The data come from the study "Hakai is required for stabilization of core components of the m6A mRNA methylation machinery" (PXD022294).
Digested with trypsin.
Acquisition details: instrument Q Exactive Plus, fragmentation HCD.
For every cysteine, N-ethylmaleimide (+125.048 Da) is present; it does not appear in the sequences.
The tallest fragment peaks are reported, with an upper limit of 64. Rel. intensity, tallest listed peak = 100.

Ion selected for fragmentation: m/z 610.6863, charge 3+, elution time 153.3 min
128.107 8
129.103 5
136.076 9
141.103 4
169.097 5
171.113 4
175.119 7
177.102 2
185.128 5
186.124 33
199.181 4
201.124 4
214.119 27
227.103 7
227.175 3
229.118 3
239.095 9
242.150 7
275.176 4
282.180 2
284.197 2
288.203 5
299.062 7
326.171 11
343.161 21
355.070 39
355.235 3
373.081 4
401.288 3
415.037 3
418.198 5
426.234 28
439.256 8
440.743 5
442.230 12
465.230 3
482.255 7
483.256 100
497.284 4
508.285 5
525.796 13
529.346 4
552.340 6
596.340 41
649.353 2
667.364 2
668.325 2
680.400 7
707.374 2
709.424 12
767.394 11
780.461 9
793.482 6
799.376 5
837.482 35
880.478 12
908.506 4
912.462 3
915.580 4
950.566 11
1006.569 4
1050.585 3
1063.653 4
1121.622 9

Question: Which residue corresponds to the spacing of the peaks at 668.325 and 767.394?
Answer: Observed 99.069, residue mass 99.068, matched to valine (V).

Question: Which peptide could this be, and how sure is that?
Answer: NVEVPEVIIGAILGPSGR[+10.0083]
Est. probability: 0.99

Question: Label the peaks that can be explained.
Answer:
  185.128 y1
  242.150 y2
  426.234 y4
  483.256 y5
  596.340 y6
  709.424 y7
  780.461 y8
  837.482 y9
  950.566 y10
  1063.653 y11
  214.119 b2
  343.161 b3
  442.230 b4
  668.325 b6
  767.394 b7
  880.478 b8
  1050.585 b10
  1121.622 b11
  186.124 a2
  171.113 int IG
  199.181 int II-CO
  201.124 int VE-CO
  227.103 int PE
  227.175 int II
  229.118 int VE
  284.197 int IIG
  326.171 int EVP
  355.235 int IIGA
  439.256 int PEVI
  552.340 int PEVII

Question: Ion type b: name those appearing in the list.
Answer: b2, b3, b4, b6, b7, b8, b10 and b11.

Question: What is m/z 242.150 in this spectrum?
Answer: Identity of m/z 242.150: y2 - the last 2 residues (GR), charge 1+.

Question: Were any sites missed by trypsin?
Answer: Count: 0.

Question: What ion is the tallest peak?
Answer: The signal at m/z 483.256 is annotated y5: the last 5 residues (GPSGR), charge 1+.